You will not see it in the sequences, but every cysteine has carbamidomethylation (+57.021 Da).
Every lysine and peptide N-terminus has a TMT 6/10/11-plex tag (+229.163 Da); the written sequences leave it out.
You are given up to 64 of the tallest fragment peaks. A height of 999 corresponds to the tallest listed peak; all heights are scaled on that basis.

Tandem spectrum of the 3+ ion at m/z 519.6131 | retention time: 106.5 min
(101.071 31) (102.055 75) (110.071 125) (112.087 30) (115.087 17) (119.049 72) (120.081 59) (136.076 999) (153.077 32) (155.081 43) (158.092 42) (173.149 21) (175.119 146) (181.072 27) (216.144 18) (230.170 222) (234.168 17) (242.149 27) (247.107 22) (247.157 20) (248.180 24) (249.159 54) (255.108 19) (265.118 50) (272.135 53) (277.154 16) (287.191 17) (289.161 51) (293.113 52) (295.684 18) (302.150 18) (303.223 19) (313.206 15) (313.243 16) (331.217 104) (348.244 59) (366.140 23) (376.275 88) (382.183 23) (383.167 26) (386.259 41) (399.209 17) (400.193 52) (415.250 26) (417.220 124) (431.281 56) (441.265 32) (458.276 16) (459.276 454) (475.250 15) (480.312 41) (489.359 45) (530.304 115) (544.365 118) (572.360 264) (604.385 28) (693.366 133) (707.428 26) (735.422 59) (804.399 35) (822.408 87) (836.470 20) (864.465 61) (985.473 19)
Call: TQLYEYLQNR
Probability correct: 99%
Modifications: only the fixed ones
Share of listed intensity explained: 78%
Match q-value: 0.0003
Protein match: Nucleolar protein 58 (Nop58, Q6DFW4)
Precursor neutral mass: 1555.817 Da
Fragment annotation: 175.119 is y1; 289.161 is y2; 417.220 is y3; 530.304 is y4; 693.366 is y5; 822.408 is y6; 985.473 is y7; 331.217 is b1; 459.276 is b2; 572.360 is b3; 735.422 is b4; 864.465 is b5; 158.092 is y1-NH3; 272.135 is y2-NH3; 399.209 is y3-H2O; 400.193 is y3-NH3; 804.399 is y6-H2O; 441.265 is b2-H2O; 303.223 is a1; 431.281 is a2; 544.365 is a3; 707.428 is a4; 836.470 is a5; 242.149 is QL internal; 249.159 is LY-CO internal; 265.118 is YE-CO internal; 277.154 is LY internal; 293.113 is YE internal; 101.071 is imm. Q; 102.055 is imm. E; 112.087 is imm. R-NH3; 136.076 is imm. Y; 230.170 is intact tag

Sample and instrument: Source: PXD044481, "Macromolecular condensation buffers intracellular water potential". Derived from Mus musculus. Sample conditions: material: primary lung fibroblasts; tmt channels: control, hypoosmotic, hyperosmotic, low temperature, high temperature (duplicates) mixed in one run. The protease used was trypsin. Instrument = Q Exactive; fragmentation = HCD.